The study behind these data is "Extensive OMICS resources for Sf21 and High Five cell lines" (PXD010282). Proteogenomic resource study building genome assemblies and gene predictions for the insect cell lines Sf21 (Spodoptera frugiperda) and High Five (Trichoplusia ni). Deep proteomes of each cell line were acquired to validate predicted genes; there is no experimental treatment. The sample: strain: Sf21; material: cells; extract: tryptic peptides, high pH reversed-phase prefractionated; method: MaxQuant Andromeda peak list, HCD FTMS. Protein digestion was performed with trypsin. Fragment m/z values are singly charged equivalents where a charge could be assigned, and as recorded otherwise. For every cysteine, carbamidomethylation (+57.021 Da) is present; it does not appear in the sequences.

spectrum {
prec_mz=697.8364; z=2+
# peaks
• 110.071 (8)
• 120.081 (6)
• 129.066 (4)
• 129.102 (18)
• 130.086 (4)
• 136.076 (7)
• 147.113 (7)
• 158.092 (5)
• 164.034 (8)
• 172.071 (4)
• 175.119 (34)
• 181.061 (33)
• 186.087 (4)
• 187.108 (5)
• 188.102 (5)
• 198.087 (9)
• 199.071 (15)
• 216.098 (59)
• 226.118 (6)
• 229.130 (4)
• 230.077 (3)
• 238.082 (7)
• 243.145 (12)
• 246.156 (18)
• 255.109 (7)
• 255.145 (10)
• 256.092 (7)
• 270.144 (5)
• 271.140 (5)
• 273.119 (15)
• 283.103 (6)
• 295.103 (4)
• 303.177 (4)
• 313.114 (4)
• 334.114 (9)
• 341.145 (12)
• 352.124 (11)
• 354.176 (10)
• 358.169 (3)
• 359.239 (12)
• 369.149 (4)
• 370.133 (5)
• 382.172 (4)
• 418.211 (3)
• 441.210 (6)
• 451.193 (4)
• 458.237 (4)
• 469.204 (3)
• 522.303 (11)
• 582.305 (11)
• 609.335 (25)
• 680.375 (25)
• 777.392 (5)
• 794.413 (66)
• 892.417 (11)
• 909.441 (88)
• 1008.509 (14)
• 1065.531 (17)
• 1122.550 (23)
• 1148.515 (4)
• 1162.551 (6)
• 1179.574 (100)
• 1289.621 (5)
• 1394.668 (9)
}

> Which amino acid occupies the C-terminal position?
Arginine (R).

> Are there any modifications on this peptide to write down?
Yes, it is modified: deamidation on N7.

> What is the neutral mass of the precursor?
The value is 1393.658 Da, the product of (m/z − 1.00728) and 2.

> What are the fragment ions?
immonium Y (136.076), y1-17 (158.092), internal-GGG (172.071), y1 (175.119), internal-QG (186.087), a2 (188.102), b2-18 (198.087), b2-17 (199.071), b2 (216.098), y2-17 (229.130), internal-N(+0.98)N (230.077), y2 (246.156), b3-18 (255.109), b3-17 (256.092), internal-GGGV (271.140), b3 (273.119), b4-17 (313.114), y3 (359.239), b5-18 (369.149), b5-17 (370.133), b6-17 (469.204), y4 (522.303), y5 (609.335), y6 (680.375), y7-17 (777.392), y7 (794.413), y8-17 (892.417), y8 (909.441), y9 (1008.509), y10 (1065.531), y11 (1122.550), y12-17 (1162.551), y12 (1179.574), y13-18 (1289.621), precursor (1394.668)

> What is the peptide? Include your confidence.
#1 SQGGGVN(+0.98)NASYLAR, probability 0.99

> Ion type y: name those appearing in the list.
y1, y2, y3, y4, y5, y6, y7, y8, y9, y10, y11 and y12.

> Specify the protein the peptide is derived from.
Mitochondrial-processing peptidase subunit beta (LOC118271558, A0A2H1VE55, Spodoptera frugiperda), residues 303 to 316.

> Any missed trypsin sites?
No.

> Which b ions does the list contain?
b2 and b3.